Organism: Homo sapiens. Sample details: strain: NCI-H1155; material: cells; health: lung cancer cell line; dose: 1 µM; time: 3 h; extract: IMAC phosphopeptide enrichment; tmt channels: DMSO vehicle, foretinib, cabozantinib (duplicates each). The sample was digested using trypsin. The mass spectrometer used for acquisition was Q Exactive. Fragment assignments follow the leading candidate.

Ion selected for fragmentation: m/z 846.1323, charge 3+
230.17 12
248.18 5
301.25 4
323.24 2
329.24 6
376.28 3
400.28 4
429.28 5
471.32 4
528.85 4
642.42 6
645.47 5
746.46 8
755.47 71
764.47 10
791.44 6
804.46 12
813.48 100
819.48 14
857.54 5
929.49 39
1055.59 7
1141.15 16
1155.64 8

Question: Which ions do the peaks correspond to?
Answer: tag ion 230.17; a(1) 301.25; y(3)^2 323.24; b(1) 329.24; y(1) 376.28; b(2) 400.28; y(5)^2 429.28; b(3) 471.32; y(7)-H3PO4^2 642.42; y(3) 645.47; y(9)-H3PO4^2 755.47; b(12)-H3PO4^2 791.44; y(9)^2 804.46; p-H3PO4^3 813.48; y(5) 857.54; b(8) 929.49; y(16)-H3PO4^2 1055.59

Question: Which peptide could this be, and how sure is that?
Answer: {"[TMT6plex]-VAASGAQDPEK[TMT6plex]S[Phospho]PDRLK[TMT6plex]": "99%"}

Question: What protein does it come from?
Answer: Centrosome and spindle pole-associated protein 1 (CSPP1, Q1MSJ5), residues 448 to 464.

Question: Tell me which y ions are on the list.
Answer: y1, y3, y5 and y9.

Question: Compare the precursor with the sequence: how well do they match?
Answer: The calculated m/z comes out at 846.1295, for an error of +3.3 ppm.